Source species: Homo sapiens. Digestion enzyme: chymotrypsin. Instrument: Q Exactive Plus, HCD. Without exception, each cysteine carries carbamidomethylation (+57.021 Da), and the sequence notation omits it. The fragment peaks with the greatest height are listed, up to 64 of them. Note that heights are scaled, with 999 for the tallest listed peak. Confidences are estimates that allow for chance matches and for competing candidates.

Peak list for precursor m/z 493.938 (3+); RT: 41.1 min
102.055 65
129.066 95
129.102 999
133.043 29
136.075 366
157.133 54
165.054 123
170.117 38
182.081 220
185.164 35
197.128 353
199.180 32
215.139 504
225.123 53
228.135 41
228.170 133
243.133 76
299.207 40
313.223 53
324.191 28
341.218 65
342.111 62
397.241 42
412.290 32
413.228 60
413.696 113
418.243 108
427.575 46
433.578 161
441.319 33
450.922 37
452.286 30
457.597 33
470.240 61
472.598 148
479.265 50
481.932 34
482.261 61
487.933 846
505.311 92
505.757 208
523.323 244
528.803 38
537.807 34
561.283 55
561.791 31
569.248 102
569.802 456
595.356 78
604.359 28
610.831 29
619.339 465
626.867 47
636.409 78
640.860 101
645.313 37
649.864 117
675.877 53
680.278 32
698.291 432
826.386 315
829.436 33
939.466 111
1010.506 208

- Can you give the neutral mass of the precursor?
  Taking the proton mass 1.00728 off the m/z and then multiplying by 3 gives 1478.792 Da.

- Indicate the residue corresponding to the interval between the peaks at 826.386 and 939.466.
  The gap comes to 113.080. The residue that fits is leucine or isoleucine (L/I), residue mass 113.084.

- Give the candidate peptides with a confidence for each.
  {"EIVKAIKERACY": "99%"}

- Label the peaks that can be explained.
  487.933	p-H2O+++
215.139	a2+
619.339	y10++
569.802	y9++
698.291	y5+
136.075	imm Y
826.386	y6+
523.323	b5-H2O+
182.081	y1+
1010.506	y8+
505.757	y8++
228.170	internal VK
649.864	b11++
413.696	y6++
939.466	y7+
569.248	y4+
640.860	b11-H2O++
636.409	b6-H2O+
243.133	b2+
102.055	a1+
342.111	y2+
470.240	y7++
413.228	y10+++
225.123	b2-H2O+
313.223	internal KAI
675.877	y11++
299.207	internal VKA
450.922	y11+++
441.319	internal KAIK
680.278	y5-H2O+
412.290	internal IVKA
452.286	b4-H2O+
610.831	y10-NH3++
133.043	imm C(cam)
324.191	b3-H2O+